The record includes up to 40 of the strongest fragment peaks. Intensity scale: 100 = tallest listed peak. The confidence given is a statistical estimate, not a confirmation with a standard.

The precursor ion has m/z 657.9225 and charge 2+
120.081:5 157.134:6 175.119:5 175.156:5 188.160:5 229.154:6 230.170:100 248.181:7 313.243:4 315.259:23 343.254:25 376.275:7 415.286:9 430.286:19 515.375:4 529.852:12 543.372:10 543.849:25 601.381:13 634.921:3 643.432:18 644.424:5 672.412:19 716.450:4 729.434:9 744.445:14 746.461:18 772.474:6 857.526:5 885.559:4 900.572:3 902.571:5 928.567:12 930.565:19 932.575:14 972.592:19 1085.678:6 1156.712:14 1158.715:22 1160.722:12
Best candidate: [TMT6plex]-ISELGLPK[TMT6plex] (0.60) or [TMT6plex]-ISLEGLPK[TMT6plex] (0.35)
Neutral mass: 1313.830 Da
Annotation for the first candidate: y1 +K[TMT6plex] (376.275), y4 +GLP (643.432), y6 +EL (885.559), y7 +S (972.592), b1 +[TMT6plex]-I (343.254), b2 +S (430.286), b4 +EL (672.412), b5 +G (729.434), a1 (315.259), cleaved tag (230.170)

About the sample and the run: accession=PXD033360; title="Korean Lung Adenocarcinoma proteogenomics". Sample organism: Homo sapiens. Sample conditions: material: lung tissue; clinical group: never-smoker lung adenocarcinoma without EGFR or ALK alteration; extract: tryptic peptides, high-pH reversed-phase fraction, global proteome; fraction: 10. Protein cleavage by trypsin. Acquisition details: instrument Q Exactive, fragmentation HCD.